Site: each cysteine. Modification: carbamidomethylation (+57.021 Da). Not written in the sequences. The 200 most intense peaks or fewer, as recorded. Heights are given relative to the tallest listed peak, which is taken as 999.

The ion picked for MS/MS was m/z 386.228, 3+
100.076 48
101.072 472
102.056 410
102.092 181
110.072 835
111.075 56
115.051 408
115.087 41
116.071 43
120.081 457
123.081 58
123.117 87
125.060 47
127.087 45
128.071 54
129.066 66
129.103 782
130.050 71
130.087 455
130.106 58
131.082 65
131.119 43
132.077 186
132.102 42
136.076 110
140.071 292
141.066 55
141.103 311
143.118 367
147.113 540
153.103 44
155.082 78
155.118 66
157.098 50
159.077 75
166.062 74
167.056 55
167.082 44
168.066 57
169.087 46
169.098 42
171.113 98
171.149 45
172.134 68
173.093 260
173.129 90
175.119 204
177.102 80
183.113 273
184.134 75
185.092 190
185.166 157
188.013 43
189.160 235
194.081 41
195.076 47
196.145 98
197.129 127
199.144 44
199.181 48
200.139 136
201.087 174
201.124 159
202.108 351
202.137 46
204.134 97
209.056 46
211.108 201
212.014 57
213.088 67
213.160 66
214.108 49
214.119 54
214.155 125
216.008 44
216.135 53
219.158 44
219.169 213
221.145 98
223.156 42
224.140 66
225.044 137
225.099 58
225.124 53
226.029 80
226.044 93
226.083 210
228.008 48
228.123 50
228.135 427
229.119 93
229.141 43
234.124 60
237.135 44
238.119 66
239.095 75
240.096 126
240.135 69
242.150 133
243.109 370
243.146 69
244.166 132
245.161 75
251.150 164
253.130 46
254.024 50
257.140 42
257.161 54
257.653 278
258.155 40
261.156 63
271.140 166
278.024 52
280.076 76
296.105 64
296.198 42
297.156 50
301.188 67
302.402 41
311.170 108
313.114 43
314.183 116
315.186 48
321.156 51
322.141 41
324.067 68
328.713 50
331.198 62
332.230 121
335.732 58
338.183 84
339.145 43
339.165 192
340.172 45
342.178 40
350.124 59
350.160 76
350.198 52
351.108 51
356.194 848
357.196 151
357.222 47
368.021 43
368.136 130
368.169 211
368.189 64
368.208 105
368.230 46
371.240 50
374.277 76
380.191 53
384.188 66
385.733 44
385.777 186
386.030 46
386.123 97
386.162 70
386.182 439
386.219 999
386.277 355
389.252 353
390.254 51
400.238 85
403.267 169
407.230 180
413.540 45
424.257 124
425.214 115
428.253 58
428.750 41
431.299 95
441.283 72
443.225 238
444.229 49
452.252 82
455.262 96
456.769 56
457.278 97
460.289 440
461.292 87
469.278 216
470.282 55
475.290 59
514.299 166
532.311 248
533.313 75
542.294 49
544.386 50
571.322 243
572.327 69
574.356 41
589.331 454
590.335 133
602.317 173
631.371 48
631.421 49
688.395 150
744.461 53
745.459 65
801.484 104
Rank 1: LNQLVEAK[GG]K, probability 0.99
Mods: a diglycine remnant of ubiquitin on K8
Theoretical neutral mass: 1155.6612 Da
Bonds covered: 7 of 8
Neutral mass: 1155.662 Da
Order taken from the database: L1-N2
Peak labels: Q immonium 101.07 | E immonium 102.06 | y1-H2O 129.10 | y1-NH3 130.09 | y1-H2O+i 130.11 | y1 147.11 | a2 200.14 | b2-NH3 211.11 | b2 228.14 | b3-H2O 338.18 | b3-NH3 339.17 | b3-NH3+i 340.17 | b3 356.19 | b3+i 357.20 | y2-H2O 371.24 | y2 389.25 | y2+i 390.25 | int EAK[GG]-H2O 425.21 | a4 441.28 | int EAK[GG] 443.23 | int EAK[GG]+i 444.23 | b4-NH3 452.25 | int NQLV 455.26 | y3 460.29 | y3+i 461.29 | b4 469.28 | b4+i 470.28 | int VEAK[GG] 542.29 | y4-H2O 571.32 | y4-H2O+i 572.33 | y4 589.33 | y4+i 590.34 | y5 688.40 | y6 801.48

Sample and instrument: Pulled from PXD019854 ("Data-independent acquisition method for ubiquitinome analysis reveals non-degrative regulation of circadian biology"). The sample is from Homo sapiens. Lysis in SDC buffer, reduction/alkylation, trypsin/LysC digestion; basic reversed-phase fractionation into 96 fractions concatenated into pools; K-ε-GG antibody diGly enrichment; nanoLC (50 cm C18) on Q Exactive HF-X, DDA Top12 HCD for library. Conditions of this sample: strain: U2OS; material: cells; treatment: MG132 (proteasome inhibitor); dose: 10 µM; time: 4 h; medium: DMEM with 10% fetal bovine serum; extract: diGly (K-ε-GG) antibody enrichment; fraction: pool P2. Protease: trypsin. Fragmentation: HCD.